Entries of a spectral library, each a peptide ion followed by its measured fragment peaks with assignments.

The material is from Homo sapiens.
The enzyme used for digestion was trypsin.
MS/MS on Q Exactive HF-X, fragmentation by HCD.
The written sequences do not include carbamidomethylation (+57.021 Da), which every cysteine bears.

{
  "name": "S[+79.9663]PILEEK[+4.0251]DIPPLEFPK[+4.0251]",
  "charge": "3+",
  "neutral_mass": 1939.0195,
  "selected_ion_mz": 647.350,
  "data": {"201.124": 7.1, "209.130": 2.5, "211.145": [6.3, "int(PI)"], "230.180": [5.5, "y2-H2O"], "243.134": [3.4, "int(LE)"], "244.161": 5.0, "248.191": [20.9, "y2"], "252.172": 6.9, "259.090": 1.5, "280.166": [62.5, "b3-H3PO4"], "300.363": 6.3, "302.176": 1.5, "308.197": [1.5, "int(IPP)"], "337.134": 1.6, "340.186": [8.8, "int(PLE)"], "346.994": 1.6, "361.239": [1.7, "int(K[+4.0251]DI)"], "367.723": [13.5, "y6²⁺"], "372.179": [3.6, "int(LEE)"], "377.200": [2.8, "int(EK[+4.0251]D)"], "378.143": [10.6, "b3"], "389.197": 2.0, "393.251": [4.5, "b4-H3PO4"], "395.258": [10.4, "y3"], "396.267": 2.4, "405.475": 1.4, "415.747": 6.8, "416.250": [93.6, "y7²⁺"], "437.240": [9.5, "int(PPLE)"], "440.744": 5.7, "441.256": 2.3, "449.745": [16.1, "b8-H3PO4²⁺"], "457.782": 2.2, "459.261": 2.6, "472.273": 1.8, "487.256": [8.9, "int(PLEF)"], "488.249": 2.7, "490.294": 1.8, "492.291": 17.1, "498.272": 13.5, "504.292": 2.2, "506.295": [8.2, "y4-H2O"], "522.296": [5.8, "b5-H3PO4"], "524.304": [5.4, "y4"], "525.299": 2.5, "540.818": 5.4, "543.335": 2.3, "554.818": [3.3, "b10-H3PO4²⁺"], "556.314": 8.0, "584.310": [25.0, "int(PPLEF)"], "591.338": 2.1, "601.314": 7.2, "602.328": 2.5, "614.693": [2.1, "prec-H3PO4³⁺"], "615.340": 1.9, "618.324": 1.8, "619.326": 15.6, "623.343": 1.9, "637.386": [6.3, "y5"], "651.337": [5.5, "b6-H3PO4"], "651.886": [2.0, "y11-H2O²⁺"], "660.886": [1.8, "y11²⁺"], "668.362": 2.6, "697.402": 2.1, "699.374": 5.3, "704.414": 8.2, "714.424": 2.8, "715.416": 2.0, "716.378": 7.2, "725.403": [3.2, "y12²⁺"], "732.411": 10.6, "734.440": [72.4, "y6"], "734.591": 2.9, "735.577": 2.4, "781.947": [11.6, "y13²⁺"], "786.935": 2.0, "801.465": 3.2, "811.440": 2.9, "813.477": [3.9, "y7-H2O"], "827.467": 3.9, "828.455": 3.0, "829.464": 8.1, "830.483": 7.9, "831.359": 1.9, "831.493": [100.0, "y7"], "838.494": [4.3, "y14²⁺"], "880.477": 7.2, "898.484": [26.1, "b8-H3PO4"], "940.534": 2.5, "942.546": 5.4, "944.578": [5.8, "y8"], "978.451": [4.0, "b8-H2O"], "983.578": 4.5, "984.566": 2.2, "995.520": 4.2, "996.460": [6.7, "b8"], "1011.565": [15.5, "b9-H3PO4"], "1059.605": [6.1, "y9"], "1109.549": [4.2, "b9"], "1574.301": 1.7}
}
How sure: near certain, 99%

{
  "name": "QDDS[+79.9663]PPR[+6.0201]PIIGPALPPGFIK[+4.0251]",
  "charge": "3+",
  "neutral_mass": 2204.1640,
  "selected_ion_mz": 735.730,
  "data": {"201.124": 4.5, "211.144": [3.3, "int(PI)"], "216.099": [2.4, "a2"], "226.082": [3.6, "b2-H2O"], "226.119": [11.0, "int(GPA)"], "227.067": [5.8, "b2-NH3"], "244.094": [3.7, "b2"], "252.135": [4.3, "int(PPG)"], "264.222": [4.6, "y2"], "282.181": [4.5, "int(PAL)"], "294.180": 1.9, "300.328": 2.8, "300.370": 5.5, "302.152": [2.5, "int(PGF)"], "311.209": 7.2, "331.714": [7.1, "y6²⁺"], "339.204": [3.4, "int(IGPA)"], "341.110": [3.9, "b3-H2O"], "357.235": [2.9, "int(PPR[+6.0201])"], "371.208": 5.0, "384.177": 7.3, "387.240": 2.7, "399.204": [8.6, "int(PPGF)"], "410.131": 18.6, "411.119": 4.4, "428.140": [1.8, "b4-H3PO4"], "432.699": 1.8, "468.313": [2.4, "y4"], "472.300": [5.2, "y9²⁺"], "475.247": 11.4, "480.174": 2.5, "484.297": 3.9, "489.244": 4.7, "508.176": 2.2, "512.287": [9.7, "int(PPGFI)"], "524.240": 1.7, "530.300": 4.9, "531.790": 1.8, "537.749": 1.8, "538.231": [2.0, "b9-NH3²⁺"], "549.346": 1.8, "565.366": [10.8, "y5"], "573.811": 1.7, "574.300": 5.9, "594.286": [3.0, "b10-H2O²⁺"], "623.294": 2.2, "644.412": 6.4, "657.852": 3.2, "658.351": 3.2, "661.411": 7.3, "662.288": 2.4, "662.419": [100.0, "y6"], "666.853": [2.6, "b13-H3PO4²⁺"], "680.459": [4.6, "int(PPR[+6.0201]PII)"], "696.727": 1.7, "697.071": 10.4, "697.402": 16.7, "706.837": [5.6, "b13-H2O²⁺"], "714.392": 3.2, "729.727": [5.1, "prec-H2O³⁺"], "730.061": [9.5, "prec-NH3³⁺"], "737.472": 4.4, "738.484": 2.2, "763.385": [4.1, "b14-H2O²⁺"], "765.463": 1.9, "767.340": 4.2, "775.503": [11.8, "y7"], "792.011": [4.6, "y15²⁺"], "840.037": 1.8, "840.537": [27.1, "y16²⁺"], "846.546": [6.3, "y8"], "865.324": [5.8, "b7-NH3"], "866.313": 2.1, "875.048": [4.9, "y17-H3PO4²⁺"], "905.569": 2.4, "932.557": [8.9, "y18-H3PO4²⁺"], "943.595": [11.7, "y9"], "949.486": 2.9, "977.481": 9.7, "990.077": [5.0, "y19-H3PO4²⁺"], "1000.614": [15.4, "y10"], "1002.636": 3.3, "1018.655": 8.7, "1039.566": 2.2, "1047.464": 3.0, "1075.455": [11.4, "b9-NH3"], "1090.573": 6.3, "1091.563": 3.3, "1113.696": [2.8, "y11"], "1147.581": 11.1, "1160.556": 3.0, "1164.611": [2.0, "b11-H3PO4"], "1188.549": [8.0, "b10-NH3"], "1202.709": 2.7, "1245.563": [12.0, "b11-NH3"], "1315.673": 4.4, "1413.640": [6.2, "b13-NH3"], "1427.789": 2.5, "1428.765": 3.3, "1526.758": 2.9}
}
How sure: near certain, 99%

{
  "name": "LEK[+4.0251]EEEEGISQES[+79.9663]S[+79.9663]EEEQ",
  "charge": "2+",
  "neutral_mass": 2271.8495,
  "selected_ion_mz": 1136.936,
  "data": {"215.139": [7.0, "a2"], "228.135": 7.0, "240.098": 13.0, "241.082": 28.0, "243.134": [9.6, "b2"], "258.109": [73.6, "y2-H2O"], "259.088": [13.1, "y2-NH3"], "268.093": 9.9, "276.119": [29.0, "y2"], "369.141": 7.6, "370.126": 6.7, "375.253": [7.5, "b3"], "379.123": 15.4, "387.150": [19.2, "y3-H2O"], "388.138": [8.6, "y3-NH3"], "397.136": 17.1, "486.288": [7.8, "b4-H2O"], "504.298": [23.0, "b4"], "508.170": 19.8, "520.255": [7.7, "int(EK[+4.0251]EE)"], "526.176": 25.5, "606.142": 13.2, "612.231": 7.6, "615.326": [8.1, "b5-H2O"], "619.204": 8.1, "624.152": 7.2, "631.290": 7.9, "633.343": [22.8, "b5"], "637.211": 22.2, "649.299": 19.4, "654.241": 13.8, "655.228": 12.2, "672.244": 20.7, "735.185": 11.9, "741.273": 13.3, "744.368": [6.4, "b6-H2O"], "753.200": 7.0, "762.382": [24.5, "b6"], "766.259": 9.5, "783.286": 8.2, "801.276": 7.3, "819.410": 31.6, "836.883": 7.9, "839.247": 11.5, "870.309": 19.5, "873.423": [13.6, "b7-H2O"], "874.406": [6.5, "b7-NH3"], "891.426": [39.9, "b7"], "899.272": [9.3, "y7-H3PO4"], "902.397": 9.1, "911.347": 7.4, "930.423": [8.4, "b8-H2O"], "941.081": 7.2, "941.413": 8.4, "948.446": [24.0, "b8"], "957.407": 7.7, "966.423": 8.9, "968.278": 16.3, "979.754": 6.4, "998.377": 9.0, "999.364": [10.7, "b16²⁺"], "1009.344": 6.5, "1016.370": 33.2, "1029.952": 7.6, "1033.541": [21.0, "a9"], "1038.960": 11.9, "1039.439": 12.5, "1040.423": 13.4, "1043.522": [22.9, "b9-H2O"], "1061.533": [100.0, "b9"], "1078.947": 8.2, "1087.952": [8.7, "prec-H3PO4²⁺"], "1088.477": 7.7, "1096.349": 10.7, "1114.357": [37.3, "y9-H3PO4"], "1130.541": [9.6, "b10-H2O"], "1148.568": [27.1, "b10"], "1149.550": 15.2, "1186.488": 12.1, "1212.329": [8.3, "y9"], "1258.617": [13.5, "b11-H2O"], "1259.604": [9.5, "b11-NH3"], "1276.619": [30.5, "b11"], "1284.462": [8.0, "y11-H3PO4"], "1350.134": 6.5, "1350.613": 8.5, "1387.641": [9.5, "b12-H2O"], "1388.650": [10.2, "b12-NH3"], "1399.612": 8.3, "1405.669": [38.9, "b12"], "1474.687": [7.3, "b13-H3PO4"], "1543.689": 7.3, "1672.749": 11.0, "1673.722": 8.1, "1771.713": 7.0, "1801.814": 14.6, "1802.759": 10.3, "1899.755": [7.4, "b16-H3PO4"], "1900.783": 7.6, "1930.829": 9.1}
}
How sure: near certain, 98%